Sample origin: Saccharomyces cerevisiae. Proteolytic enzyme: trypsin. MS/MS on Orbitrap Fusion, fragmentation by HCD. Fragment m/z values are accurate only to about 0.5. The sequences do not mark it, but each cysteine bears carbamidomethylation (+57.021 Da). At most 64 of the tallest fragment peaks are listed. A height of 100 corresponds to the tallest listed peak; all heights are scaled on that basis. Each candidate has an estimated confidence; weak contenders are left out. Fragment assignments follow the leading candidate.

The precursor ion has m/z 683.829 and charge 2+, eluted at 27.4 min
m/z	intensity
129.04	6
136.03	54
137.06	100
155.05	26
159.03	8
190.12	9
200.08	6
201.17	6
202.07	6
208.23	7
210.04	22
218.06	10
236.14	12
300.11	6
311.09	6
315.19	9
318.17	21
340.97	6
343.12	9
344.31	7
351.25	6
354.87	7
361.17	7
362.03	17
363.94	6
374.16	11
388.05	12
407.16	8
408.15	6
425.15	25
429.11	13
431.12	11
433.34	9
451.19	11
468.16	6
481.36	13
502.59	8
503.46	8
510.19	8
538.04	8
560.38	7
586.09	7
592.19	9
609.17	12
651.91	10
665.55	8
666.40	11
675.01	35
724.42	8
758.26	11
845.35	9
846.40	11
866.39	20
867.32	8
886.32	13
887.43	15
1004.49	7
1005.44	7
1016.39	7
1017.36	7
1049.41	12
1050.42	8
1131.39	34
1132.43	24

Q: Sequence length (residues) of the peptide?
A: A total of 10 residues.

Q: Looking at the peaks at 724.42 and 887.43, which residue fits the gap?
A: gap=163.01; residue=tyrosine (Y); residue mass=163.06

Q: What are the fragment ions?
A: {"y1": 155.05, "y2": 318.17, "y4": 609.17, "y5": 724.42, "y6": 887.43, "y7": 1016.39, "y8": 1131.39, "b2": 236.14, "b3": 351.25, "b6": 758.26, "b7": 886.32, "b8": 1049.41, "y1-H2O": 137.06, "y2-H2O": 300.11, "y4-NH3": 592.19, "b2-H2O": 218.06, "a2": 208.23, "precursor-H2O 2+": 675.01, "Y immonium": 136.03, "b8 isotope": 1050.42, "y8 isotope": 1132.43}

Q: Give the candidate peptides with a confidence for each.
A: K(+8.01)VDEYDQYYK(+8.01)
P(correct): 0.99

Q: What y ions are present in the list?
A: y1, y2, y4, y5, y6, y7 and y8.

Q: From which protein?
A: GPN-loop GTPase 1 (NPA3, P47122), residues 255 to 264.

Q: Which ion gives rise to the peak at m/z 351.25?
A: The peak at m/z 351.25 is the ion b3, which here means the first 3 residues (KVD), charge 1+.

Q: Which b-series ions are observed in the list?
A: b2, b3, b6, b7 and b8.